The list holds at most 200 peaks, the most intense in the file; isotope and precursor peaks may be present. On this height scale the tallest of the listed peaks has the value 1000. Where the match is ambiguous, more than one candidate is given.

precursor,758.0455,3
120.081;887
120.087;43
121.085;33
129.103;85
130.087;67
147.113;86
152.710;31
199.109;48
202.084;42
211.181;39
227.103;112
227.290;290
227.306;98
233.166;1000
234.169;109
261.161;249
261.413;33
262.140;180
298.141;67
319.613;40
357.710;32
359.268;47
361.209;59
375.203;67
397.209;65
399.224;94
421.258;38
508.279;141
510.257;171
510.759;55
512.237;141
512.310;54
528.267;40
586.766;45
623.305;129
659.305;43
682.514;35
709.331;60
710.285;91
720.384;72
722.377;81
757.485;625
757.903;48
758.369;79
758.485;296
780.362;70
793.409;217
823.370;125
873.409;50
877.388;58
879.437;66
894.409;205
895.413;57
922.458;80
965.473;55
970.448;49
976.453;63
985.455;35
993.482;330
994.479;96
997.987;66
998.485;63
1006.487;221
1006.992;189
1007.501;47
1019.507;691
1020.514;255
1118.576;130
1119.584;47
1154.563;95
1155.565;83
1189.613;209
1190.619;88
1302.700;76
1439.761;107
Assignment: FINSENQHLAVPEAVDFVDK
Assignment confidence: 0.99
Chemical formula: C102H154N26O33; Error: -1.1 ppm; Intensity explained: 67%; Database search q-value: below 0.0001; Measured neutral mass: 2271.115 Da; Residues whose order the peaks leave open: F1-I2, S4-Q7
Annotation: 120.08 (immonium F), 121.09 (immonium F+i), 129.10 (y1-H2O), 130.09 (y1-NH3), 147.11 (y1), 199.11 (int(PE-CO)), 202.08 (int(NS)), 227.10 (int(PE)), 233.17 (a2), 234.17 (a2+i), 261.16 (b2), 262.14 (y2), 298.14 (int(PEA)), 361.21 (y3), 375.20 (b3), 397.21 (y7(2+)), 421.26 (int(HLAV)), 508.28 (y4), 510.26 (y9(2+)), 510.76 (y9(2+)+i), 512.24 (int(PEAVD)), 623.31 (y5), 659.31 (int(PEAVDF)), 720.38 (y13(2+)), 722.38 (y6), 793.41 (y7), 922.46 (y8), 970.45 (b8), 997.99 (y18-NH3(2+)), 998.49 (y18-NH3(2+)+i), 1006.49 (y18(2+)), 1006.99 (y18(2+)+i), 1007.50 (y18(2+)+2i), 1019.51 (y9), 1020.51 (y9+i), 1118.58 (y10), 1119.58 (y10+i), 1154.56 (b10), 1155.57 (b10+i), 1189.61 (y11), 1190.62 (y11+i), 1302.70 (y12), 1439.76 (y13)

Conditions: Origin (species): Arabidopsis thaliana. The digesting enzyme was trypsin. Instrument: Orbitrap Exploris 480; fragmentation: HCD.